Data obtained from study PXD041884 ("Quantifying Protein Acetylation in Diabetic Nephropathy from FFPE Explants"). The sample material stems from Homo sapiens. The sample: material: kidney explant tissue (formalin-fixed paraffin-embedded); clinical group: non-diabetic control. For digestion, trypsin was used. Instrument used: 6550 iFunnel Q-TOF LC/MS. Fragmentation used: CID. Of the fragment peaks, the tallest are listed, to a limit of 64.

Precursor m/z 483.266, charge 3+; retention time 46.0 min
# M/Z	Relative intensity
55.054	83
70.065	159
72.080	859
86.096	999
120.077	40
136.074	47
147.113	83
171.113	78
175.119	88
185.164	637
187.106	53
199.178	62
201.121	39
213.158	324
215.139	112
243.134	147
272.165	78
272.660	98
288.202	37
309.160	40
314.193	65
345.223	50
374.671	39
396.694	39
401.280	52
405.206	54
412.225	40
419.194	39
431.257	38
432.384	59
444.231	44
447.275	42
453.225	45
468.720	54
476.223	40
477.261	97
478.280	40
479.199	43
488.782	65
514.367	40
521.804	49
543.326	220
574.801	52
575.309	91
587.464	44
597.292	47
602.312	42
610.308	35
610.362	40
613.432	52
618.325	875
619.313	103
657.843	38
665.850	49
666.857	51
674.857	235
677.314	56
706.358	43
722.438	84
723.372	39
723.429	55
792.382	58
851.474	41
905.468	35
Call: VLSGDLGQLPTGIR, carrying a sodium ion in place of a proton (+21.982 Da) at an undetermined site, probability 90%
Protein match: Phosphoenolpyruvate carboxykinase [GTP], mitochondrial (PCK2, Q16822)
Residues: 32-45
Species: Homo sapiens
Observed mass: 1446.776 Da
Marked peaks:
- imm(P), 70.065
- imm(V), 72.080
- imm(L/I), 86.096
- internal LG, 171.113
- y1, 175.119
- a2, 185.164
- internal LS, 201.121
- b2, 213.158
- y5^2, 272.165
- y2, 288.202
- y3, 345.223
- prec-18^3, 477.261
- y5, 543.326
- y11^2, 574.801
- y12^2, 618.325
- y13-18^2, 665.850
- y13^2, 674.857
- b8, 792.382
- b9, 905.468